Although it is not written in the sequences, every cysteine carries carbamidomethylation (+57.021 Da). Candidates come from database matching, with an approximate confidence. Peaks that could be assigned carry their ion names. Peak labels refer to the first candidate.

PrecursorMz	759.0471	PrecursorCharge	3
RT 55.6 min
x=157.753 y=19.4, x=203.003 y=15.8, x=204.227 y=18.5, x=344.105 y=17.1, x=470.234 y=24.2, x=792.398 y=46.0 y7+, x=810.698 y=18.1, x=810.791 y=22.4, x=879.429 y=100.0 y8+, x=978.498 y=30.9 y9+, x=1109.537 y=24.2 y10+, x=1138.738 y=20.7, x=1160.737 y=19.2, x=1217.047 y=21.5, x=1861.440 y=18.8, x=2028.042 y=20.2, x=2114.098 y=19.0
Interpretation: LPAATGQNWQVMVSGFGQVER (prob. 0.60)
Precursor neutral mass: 2274.119 Da

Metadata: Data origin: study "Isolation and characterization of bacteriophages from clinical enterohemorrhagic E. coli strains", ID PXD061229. Enzymatic digestion was performed using trypsin. Run on Orbitrap Fusion Lumos, fragmented with HCD.